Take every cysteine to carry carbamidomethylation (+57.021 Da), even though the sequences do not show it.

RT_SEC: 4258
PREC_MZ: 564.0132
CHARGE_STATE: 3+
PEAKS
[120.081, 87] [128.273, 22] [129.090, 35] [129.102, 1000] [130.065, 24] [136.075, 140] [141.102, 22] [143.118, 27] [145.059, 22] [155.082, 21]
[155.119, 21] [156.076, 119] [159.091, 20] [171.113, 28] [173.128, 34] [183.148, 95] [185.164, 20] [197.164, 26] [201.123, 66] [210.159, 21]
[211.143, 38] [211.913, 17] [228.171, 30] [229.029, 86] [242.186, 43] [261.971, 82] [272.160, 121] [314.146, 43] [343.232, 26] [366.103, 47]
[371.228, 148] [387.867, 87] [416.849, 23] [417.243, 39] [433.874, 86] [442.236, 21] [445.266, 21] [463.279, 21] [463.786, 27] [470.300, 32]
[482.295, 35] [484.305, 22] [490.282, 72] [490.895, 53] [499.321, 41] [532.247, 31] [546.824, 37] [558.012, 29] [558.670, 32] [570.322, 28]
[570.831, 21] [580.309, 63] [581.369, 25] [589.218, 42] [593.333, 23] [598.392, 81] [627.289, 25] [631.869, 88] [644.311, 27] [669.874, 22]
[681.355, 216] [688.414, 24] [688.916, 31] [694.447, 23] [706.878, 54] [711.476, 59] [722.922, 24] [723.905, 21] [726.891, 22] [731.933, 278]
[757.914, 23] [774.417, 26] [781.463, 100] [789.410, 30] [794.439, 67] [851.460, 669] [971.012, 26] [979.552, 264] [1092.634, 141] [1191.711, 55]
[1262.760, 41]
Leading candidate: KVSIAVIKGLTYLRE (99%)
Theoretical neutral mass: 1689.0189 Da; Error: -0.7 ppm; Share of listed intensity explained: 54%; Backbone bonds with an ion: 12 of 14; Taxon: Homo sapiens; Neutral mass: 1689.018 Da; Stretches of unproven order: L13-E15
Interpreted peaks:
y3: 417.24
y4: 580.31
y5: 681.36
y6: 794.44
y7: 851.46
y8: 979.55
y8^2: 490.28
y9: 1092.63
y9^2: 546.82
y10: 1191.71
y11: 1262.76
y11^2: 631.87
y12^2: 688.41
y13^2: 731.93
y14^2: 781.46
b2: 228.17
b5: 499.32
b6: 598.39
b7: 711.48
y13-18^2: 722.92
b2-18: 210.16
b2-17: 211.14
b5-17: 482.30
b6-17: 581.37
b7-17: 694.45
parent-18^3: 558.01
int(AV-28): 143.12
int(AV): 171.11
int(SI-28): 173.13
int(SI): 201.12
int(IK): 242.19
int(SIA): 272.16
int(VSIA): 371.23
imm(Y): 136.08
y12^2 M+1: 688.92

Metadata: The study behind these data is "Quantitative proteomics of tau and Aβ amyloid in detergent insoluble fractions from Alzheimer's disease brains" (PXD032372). Species sampled: Homo sapiens. Proteins were proteolysed with Lys-N. Mass spectrometer: Orbitrap Eclipse. Fragmentation method: HCD.